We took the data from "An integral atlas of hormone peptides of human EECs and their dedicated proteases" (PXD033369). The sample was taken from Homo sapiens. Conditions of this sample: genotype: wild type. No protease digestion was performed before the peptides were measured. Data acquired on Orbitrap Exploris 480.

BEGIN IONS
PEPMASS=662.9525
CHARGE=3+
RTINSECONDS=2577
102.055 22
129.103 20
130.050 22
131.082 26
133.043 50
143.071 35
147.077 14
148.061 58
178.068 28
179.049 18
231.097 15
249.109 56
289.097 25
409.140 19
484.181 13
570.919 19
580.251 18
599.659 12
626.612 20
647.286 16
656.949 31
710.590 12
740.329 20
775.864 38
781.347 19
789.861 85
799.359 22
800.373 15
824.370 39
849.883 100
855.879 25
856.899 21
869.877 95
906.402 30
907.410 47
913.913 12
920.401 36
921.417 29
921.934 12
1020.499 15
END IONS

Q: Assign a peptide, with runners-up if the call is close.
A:
- C(+57.02)QTC(+57.02)RC(+57.02)TLGRWVC(+57.02)TE	99%

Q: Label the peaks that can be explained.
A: y13++ at 849.883, b13++ at 869.877, b12++ at 789.861, y1+ at 148.061, y2+ at 249.109, a1+ at 133.043, y7+ at 907.410, b14++ at 920.401, precursor-H2O+++ at 656.949, b2+ at 289.097, y12++ at 799.359, y1-H2O+ at 130.050, immonium E at 102.055, b11++ at 740.329, y3+ at 409.140, b12-NH3++ at 781.347, b10++ at 647.286, y2-H2O+ at 231.097, y8+ at 1020.499, b7++ at 484.181, y14++ at 913.913